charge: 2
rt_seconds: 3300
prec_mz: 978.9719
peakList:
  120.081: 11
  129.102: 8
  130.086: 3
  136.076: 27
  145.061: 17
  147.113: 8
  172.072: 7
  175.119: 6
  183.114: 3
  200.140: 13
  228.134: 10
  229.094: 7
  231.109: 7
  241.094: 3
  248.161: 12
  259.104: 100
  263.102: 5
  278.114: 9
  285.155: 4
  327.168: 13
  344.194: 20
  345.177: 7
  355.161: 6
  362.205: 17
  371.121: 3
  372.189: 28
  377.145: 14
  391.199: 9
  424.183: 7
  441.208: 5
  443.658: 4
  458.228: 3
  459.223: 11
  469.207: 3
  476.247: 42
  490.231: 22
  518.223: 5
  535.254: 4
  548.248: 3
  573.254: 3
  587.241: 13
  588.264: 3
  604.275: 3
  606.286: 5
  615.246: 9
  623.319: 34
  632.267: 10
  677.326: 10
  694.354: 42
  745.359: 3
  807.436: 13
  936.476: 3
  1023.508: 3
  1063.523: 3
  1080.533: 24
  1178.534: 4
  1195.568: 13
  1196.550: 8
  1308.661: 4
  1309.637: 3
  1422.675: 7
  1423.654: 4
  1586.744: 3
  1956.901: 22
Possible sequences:
  SGNLYNLDGSEIAFNNTK | high
Elemental formula: C84H129N23O31 | Monoisotopic mass: 1955.9225 Da | Matched intensity: 78% | Bond coverage: 16 of 17 | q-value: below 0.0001 | Order not shown by the fragments: S1-G2
Labelled peaks:
b3: 259.104
y4: 476.247
y6: 694.354
y5: 623.319
b4: 372.189
immonium Y: 136.076
y10: 1080.533
y3-18: 344.194
y3: 362.205
b2: 145.061
y7: 807.436
y11: 1195.568
internal-NL-28: 200.140
y2: 248.161
immonium F: 120.081
y4-17: 459.223
internal-NL: 228.134
y6-17: 677.326
b6-17: 632.267
internal-YN: 278.114
internal-NLY: 391.199
y1-18: 129.102
y1: 147.113
y13: 1422.675
y3-17: 345.177
internal-GN: 172.072
internal-NN: 229.094
a3: 231.109
b4-17: 355.161
y5-17: 606.286
b5-17: 518.223
y12: 1308.661
y11-17: 1178.534
b5: 535.254
internal-GNL: 285.155
b7-17: 745.359
y10-17: 1063.523
b3-18: 241.094
y9: 1023.508
y1-17: 130.086
y8: 936.476

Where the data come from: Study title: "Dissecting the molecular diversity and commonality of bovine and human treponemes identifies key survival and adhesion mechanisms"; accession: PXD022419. Conditions of this sample: material: cell pellet. The protein sample was treated with trypsin for digestion. These spectra were measured on Q Exactive.